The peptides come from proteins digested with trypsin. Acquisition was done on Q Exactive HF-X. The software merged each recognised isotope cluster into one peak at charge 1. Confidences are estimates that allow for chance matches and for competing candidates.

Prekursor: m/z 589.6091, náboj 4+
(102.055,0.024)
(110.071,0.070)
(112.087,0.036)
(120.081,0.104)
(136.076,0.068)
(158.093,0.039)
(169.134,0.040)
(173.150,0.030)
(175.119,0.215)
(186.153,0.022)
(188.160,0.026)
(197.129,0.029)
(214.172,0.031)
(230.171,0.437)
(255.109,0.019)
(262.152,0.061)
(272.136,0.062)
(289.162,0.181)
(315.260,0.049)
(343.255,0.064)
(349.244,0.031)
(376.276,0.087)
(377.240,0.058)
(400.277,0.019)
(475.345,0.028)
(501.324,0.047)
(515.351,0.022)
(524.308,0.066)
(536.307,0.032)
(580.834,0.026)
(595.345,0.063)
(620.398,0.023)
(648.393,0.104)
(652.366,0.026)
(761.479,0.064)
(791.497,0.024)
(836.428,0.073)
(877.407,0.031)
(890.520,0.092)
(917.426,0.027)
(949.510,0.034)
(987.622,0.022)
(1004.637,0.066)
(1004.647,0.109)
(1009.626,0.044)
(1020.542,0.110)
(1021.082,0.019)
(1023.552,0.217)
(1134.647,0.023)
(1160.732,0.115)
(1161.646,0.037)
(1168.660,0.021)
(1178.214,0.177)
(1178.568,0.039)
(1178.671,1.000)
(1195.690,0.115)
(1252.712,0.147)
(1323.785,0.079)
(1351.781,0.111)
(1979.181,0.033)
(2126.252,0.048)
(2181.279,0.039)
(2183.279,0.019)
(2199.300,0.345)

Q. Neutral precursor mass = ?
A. Neutral mass: 2354.407 Da; formula: (m/z − 1.00728) × 4.

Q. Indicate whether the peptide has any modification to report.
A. Yes. To be listed: a TMT 6/10/11-plex tag on the N-terminus, a TMT 6/10/11-plex tag on K4 and a TMT 6/10/11-plex tag on K13.

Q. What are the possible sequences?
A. {"[TMT6plex]-FFQK[TMT6plex]ADGVPVYLK[TMT6plex]R": "confident"}

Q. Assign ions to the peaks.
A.
y1 +R	175.119
y6	1004.647
y8 +GV	1160.732
y13	1979.181
b1 +[TMT6plex]-F	377.240
b2 +F	524.308
b3 +Q	652.366
b4 +K[TMT6plex]	1009.626
b6 +AD	1195.690
b7 +G	1252.712
b8 +V	1351.781
y1-NH3	158.093
y2-NH3	515.351
y4-NH3	791.497
y6-NH3	987.622
b6-NH3	1178.671
a1	349.244
a8	1323.785
parent++	1178.214
internal VP-CO	169.134
internal VP	197.129
immonium R-NH3	112.087
immonium F	120.081
immonium Y	136.076
cleaved tag	230.171

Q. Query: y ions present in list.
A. y1, y6, y8 and y13.

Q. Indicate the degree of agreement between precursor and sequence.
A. Referenced to the computed m/z of 589.6094, the error is -0.4 ppm.

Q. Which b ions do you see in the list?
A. b1, b2, b3, b4, b6, b7 and b8.